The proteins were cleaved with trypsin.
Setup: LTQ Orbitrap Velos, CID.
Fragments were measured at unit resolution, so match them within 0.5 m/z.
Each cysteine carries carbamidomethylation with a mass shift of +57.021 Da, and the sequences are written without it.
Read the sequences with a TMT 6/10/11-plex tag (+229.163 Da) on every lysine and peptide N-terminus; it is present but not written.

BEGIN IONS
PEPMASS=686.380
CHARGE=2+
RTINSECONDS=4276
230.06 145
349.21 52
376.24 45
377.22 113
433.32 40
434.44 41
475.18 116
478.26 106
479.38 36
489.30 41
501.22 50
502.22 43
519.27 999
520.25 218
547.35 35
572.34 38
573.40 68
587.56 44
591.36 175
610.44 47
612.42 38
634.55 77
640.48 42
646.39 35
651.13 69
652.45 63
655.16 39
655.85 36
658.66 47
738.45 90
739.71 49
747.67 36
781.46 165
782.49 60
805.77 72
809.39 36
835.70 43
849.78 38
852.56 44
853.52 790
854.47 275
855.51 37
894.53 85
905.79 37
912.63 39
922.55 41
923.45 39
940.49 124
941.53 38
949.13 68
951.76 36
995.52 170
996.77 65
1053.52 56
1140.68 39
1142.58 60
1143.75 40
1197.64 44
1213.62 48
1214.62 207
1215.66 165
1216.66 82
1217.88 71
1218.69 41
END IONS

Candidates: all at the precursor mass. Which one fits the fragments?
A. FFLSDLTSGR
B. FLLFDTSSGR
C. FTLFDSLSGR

C - FTLFDSLSGR. Matched b and y ions stand at 5 for A, 5 for B and 14 for C.

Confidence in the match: 0.99
Marked peaks: y5 519.27, b5 853.52, b5 iso1 854.47, y5 iso1 520.25, b3 591.36, y9 995.52, y7 781.46, b6 940.49, b1 377.22, b2 478.26, b4 738.45, y8 894.53, b3-H2O 573.40, y7 iso1 782.49, b7 1053.52, a1 349.21, y5-H2O 501.22, b9 1197.64, b6-H2O 922.55, b8 1140.68, b6 iso1 941.53, b2 iso1 479.38